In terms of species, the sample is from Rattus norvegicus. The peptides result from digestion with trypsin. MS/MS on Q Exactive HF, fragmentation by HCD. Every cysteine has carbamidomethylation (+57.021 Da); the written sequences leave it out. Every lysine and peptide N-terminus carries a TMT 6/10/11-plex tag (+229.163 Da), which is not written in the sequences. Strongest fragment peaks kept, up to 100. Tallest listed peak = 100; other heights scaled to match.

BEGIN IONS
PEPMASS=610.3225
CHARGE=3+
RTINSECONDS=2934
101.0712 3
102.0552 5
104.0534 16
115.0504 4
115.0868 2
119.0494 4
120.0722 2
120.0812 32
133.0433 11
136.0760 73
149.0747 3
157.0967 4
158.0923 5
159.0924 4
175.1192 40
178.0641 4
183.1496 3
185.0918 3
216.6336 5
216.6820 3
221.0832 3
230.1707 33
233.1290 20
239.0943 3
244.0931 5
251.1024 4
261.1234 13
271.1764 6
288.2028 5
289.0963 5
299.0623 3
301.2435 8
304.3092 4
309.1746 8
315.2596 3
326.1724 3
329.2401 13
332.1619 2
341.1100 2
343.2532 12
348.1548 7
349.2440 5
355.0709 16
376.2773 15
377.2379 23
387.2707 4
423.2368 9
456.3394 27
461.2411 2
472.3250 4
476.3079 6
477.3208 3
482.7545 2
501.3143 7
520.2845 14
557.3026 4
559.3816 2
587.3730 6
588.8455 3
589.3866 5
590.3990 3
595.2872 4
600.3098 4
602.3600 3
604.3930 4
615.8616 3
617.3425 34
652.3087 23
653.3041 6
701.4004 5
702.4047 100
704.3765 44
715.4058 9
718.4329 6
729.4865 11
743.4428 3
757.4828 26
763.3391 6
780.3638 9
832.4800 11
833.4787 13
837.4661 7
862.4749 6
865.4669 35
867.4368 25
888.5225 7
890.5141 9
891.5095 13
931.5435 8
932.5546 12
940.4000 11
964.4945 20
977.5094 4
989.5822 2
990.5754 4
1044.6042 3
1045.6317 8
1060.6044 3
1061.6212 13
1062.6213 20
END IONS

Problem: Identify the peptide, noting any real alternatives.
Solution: FPIDYPYSPPTFR
Estimated confidence: near certain
Lower-ranked matches: -

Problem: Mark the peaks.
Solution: 702.40 is b4, 136.08 is imm. Y, 704.38 is y6, 175.12 is y1, 865.47 is b5, 617.34 is y5, 230.17 is intact tag, 120.08 is imm. F, 867.44 is y7, 377.24 is b1, 964.49 is y8, 233.13 is YP-CO internal, 520.28 is y4, 261.12 is YP internal, 423.24 is y3, 309.17 is y5++, 348.15 is PYS internal, 587.37 is b3, 158.09 is y1-NH3, 349.24 is a1, 600.31 is y5-NH3, 251.10 is YS internal, 157.10 is SP-CO internal, 185.09 is SP internal, 326.17 is PID internal, 559.38 is a3, 482.75 is y8++
Probably co-isolated: VFLENVIR, charge 2, m/z 609.88; its peaks: 288.20 is y2, 387.27 is y3, 476.31 is b2, 501.31 is y4, 718.43 is b4, 743.44 is y6, 832.48 is b5, 890.51 is y7, 931.54 is b6